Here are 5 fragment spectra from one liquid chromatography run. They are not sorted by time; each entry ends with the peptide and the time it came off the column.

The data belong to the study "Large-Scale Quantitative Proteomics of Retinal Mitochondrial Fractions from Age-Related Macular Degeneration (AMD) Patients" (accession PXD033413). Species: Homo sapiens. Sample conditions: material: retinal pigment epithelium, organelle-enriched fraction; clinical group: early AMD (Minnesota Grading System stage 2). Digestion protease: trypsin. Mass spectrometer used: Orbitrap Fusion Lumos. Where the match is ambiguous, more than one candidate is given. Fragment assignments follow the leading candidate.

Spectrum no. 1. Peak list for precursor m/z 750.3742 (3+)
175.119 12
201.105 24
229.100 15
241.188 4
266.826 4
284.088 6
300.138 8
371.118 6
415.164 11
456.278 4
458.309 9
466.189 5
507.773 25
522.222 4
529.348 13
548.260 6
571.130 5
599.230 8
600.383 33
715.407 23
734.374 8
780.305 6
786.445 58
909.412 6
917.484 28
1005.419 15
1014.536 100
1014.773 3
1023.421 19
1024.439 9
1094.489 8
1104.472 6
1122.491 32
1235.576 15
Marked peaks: y1 175.119; y4 458.309; y5 529.348; y6 600.383; y7 715.407; y8 786.445; y9 917.484; y10 1014.536; y10 2+ 507.773; b7 780.305; b9 1023.421; b10 1122.491; b11 1235.576; b3-H2O 284.088; b4-H2O 371.118; b6-H2O 599.230; b9-H2O 1005.419; b10-H2O 1104.472; internal PM-CO 201.105; internal PM 229.100; internal PMA 300.138; internal PMAD 415.164; internal KDVI 456.278; internal DYKD 522.222
Candidates, best first:
- EGDSLDYKDVIPMADAAGIIR [99%]
Eluted at 120.6 min

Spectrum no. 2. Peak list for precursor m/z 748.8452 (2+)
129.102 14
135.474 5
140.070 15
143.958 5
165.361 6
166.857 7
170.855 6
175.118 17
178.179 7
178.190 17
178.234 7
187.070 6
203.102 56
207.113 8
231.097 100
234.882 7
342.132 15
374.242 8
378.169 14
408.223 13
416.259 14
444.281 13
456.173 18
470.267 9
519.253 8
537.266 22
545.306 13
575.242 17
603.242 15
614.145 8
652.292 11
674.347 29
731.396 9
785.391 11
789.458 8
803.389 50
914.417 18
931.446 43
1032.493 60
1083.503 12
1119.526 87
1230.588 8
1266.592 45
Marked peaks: y1 175.118; y3 416.259; y4 545.306; y5 674.347; y6 803.389; y7 931.446; y8 1032.493; y9 1119.526; y10 1266.592; b2 231.097; b3 378.169; y7-NH3 914.417; a2 203.102
Candidates, best first:
- TEFSTQEEEQLR [99%]
Eluted at 40.2 min

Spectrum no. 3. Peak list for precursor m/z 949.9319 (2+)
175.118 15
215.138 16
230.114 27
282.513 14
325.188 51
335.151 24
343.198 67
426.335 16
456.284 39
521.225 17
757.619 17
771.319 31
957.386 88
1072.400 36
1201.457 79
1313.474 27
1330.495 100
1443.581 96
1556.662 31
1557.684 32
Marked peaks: y1 175.118; y2 335.151; y3 521.225; y5 771.319; y7 957.386; y8 1072.400; y9 1201.457; y10 1330.495; y11 1443.581; y12 1556.662; b2 215.138; b3 343.198; b4 456.284; y10-NH3 1313.474; b3-H2O 325.188; internal TQ 230.114
Candidates, best first:
- ITQLLEEDGESYWC[Carbamidomethyl]R [99%]
Eluted at 88.9 min

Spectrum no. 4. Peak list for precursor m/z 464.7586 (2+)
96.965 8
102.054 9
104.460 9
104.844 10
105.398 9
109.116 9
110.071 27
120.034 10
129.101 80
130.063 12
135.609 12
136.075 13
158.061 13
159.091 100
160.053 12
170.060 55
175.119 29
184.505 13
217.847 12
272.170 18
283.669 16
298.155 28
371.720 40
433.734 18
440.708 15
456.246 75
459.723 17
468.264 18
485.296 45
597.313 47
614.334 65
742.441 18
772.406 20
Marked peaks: y1 175.119; y2 272.170; y4 485.296; y5 614.334; y6 742.441; y6 2+ 371.720; y4-NH3 468.264; y5-NH3 597.313; b2-NH3 298.155; p-NH3 2+ 456.246; Imm-E 102.054; Imm-W 159.091
Candidates, best first:
- WKEGRPR [98%]
Eluted at 20.4 min

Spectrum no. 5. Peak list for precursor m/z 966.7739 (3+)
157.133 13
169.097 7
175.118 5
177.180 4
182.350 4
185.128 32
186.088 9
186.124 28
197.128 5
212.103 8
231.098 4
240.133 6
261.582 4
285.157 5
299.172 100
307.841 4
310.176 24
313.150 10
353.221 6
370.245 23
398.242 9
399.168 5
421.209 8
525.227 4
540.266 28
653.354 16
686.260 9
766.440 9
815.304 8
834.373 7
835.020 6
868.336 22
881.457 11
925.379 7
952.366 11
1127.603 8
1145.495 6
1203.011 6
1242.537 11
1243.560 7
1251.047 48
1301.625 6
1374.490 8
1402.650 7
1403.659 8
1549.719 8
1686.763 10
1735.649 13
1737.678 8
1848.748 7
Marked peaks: y2 310.176; y4 540.266; y5 653.354; y6 766.440; y7 881.457; y9 1127.603; y11 1402.650; y12 1549.719; y13 1686.763; y18 2+ 1145.495; y20 2+ 1251.047; b2 185.128; b3 299.172; b4 398.242; y3-H2O 421.209; y20-NH3 2+ 1242.537; a2 157.133; a4 370.245; internal AN 186.088; internal VP 197.128; internal PN 212.103; internal TE 231.098; internal ANV 285.157; internal PNT 313.150; internal PNTEED 686.260; y11 iso1 1403.659
Candidates, best first:
- IANVPNTEEDEHFC[Carbamidomethyl]DFVDILTEYK [99%]
Eluted at 138.4 min